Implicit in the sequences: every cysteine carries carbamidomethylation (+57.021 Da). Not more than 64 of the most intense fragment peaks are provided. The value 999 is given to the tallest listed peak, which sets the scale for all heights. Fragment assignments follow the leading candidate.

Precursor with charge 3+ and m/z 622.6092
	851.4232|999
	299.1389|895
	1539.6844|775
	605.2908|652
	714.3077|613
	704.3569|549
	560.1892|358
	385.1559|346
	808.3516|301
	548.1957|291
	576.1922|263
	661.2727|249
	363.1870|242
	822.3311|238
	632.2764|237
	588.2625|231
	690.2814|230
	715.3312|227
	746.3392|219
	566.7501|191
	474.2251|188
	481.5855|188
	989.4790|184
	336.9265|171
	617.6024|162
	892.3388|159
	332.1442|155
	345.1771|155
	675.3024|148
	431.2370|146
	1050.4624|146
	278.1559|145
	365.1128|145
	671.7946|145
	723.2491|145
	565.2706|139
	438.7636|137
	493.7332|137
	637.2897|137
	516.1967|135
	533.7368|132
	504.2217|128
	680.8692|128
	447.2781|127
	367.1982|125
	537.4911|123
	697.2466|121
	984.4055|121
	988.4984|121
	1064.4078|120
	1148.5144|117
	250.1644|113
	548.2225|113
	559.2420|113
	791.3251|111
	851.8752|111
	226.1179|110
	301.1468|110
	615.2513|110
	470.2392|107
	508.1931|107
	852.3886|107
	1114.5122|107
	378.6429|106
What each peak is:
a2+ 299.1389
y3-H2O+ 345.1771
y3+ 363.1870
y4-NH3+ 474.2251
b7++ 508.1931
internal DCHF 560.1892
y5-NH3+ 588.2625
y5+ 605.2908
y10++ 632.2764
y6+ 704.3569
y7+ 851.4232
y13++ 851.8752
y8+ 988.4984
y9+ 1148.5144
y12+ 1539.6844
Proposed peptide: YYLYDCHFVNQESK, probability 0.99
Elemental formula: C85H116N20O26S; Calculated monoisotopic mass: 1864.8090 Da; Precursor error: -1.7 ppm; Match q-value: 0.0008; Source protein: Destrin-like (cfl1l, A0A8C9YPG2); Residues: 74-87

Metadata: Proteins were cut into peptides with trypsin. The instrument was timsTOF Pro.